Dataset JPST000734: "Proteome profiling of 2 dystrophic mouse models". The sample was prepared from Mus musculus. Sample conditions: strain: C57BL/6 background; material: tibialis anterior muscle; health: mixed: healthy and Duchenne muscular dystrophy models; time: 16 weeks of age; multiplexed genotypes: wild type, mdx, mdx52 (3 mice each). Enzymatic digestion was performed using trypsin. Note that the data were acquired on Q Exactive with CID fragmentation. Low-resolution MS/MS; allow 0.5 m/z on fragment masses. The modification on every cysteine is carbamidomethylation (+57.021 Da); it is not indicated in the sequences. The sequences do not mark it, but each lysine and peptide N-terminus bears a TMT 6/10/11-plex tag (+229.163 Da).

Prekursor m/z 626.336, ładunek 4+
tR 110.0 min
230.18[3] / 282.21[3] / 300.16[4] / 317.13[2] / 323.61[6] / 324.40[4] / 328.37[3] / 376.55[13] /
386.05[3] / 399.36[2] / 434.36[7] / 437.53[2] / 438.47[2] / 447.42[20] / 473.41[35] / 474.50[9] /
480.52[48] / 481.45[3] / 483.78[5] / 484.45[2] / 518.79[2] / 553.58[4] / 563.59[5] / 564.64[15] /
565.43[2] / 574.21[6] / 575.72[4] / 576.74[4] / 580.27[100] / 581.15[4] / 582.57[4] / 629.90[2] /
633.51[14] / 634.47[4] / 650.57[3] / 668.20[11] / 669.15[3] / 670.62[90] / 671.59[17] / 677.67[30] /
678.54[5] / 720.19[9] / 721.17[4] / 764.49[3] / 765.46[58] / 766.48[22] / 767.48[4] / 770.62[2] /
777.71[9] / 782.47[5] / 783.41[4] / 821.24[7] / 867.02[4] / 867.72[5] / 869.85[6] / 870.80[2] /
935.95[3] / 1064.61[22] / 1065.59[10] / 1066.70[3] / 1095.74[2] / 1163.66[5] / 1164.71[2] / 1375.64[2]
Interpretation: IGYSDPSDVPDKHCPK
Assignment confidence: 99%
Mods: only the fixed ones
Elemental formula: C102[13C]12H179N24[15N]3O33S
Calculated mass: 2501.3193 Da
Share of listed intensity explained: 74%
Order taken from the database: I1-S4, P10-D11
Fragment ions: y1 at 376.55 | y2 at 473.41 | y2 M+1 at 474.50 | y8^3+ at 480.52 | y5^2+ at 564.64 | y11^3+ at 580.27 | b9^2+ at 582.57 | y3 at 633.51 | y3 M+1 at 634.47 | b4 at 650.57 | y7^2+ at 670.62 | b14^3+ at 677.67 | y8^2+ at 720.19 | b5 at 765.46 | b5 M+1 at 766.48 | y4 at 770.62 | y9^2+ at 777.71 | y10^2+ at 821.24 | b12^2+ at 867.02 | b8 at 1064.61 | b8 M+1 at 1065.59 | b9 at 1163.66 | b9 M+1 at 1164.71 | b11 at 1375.64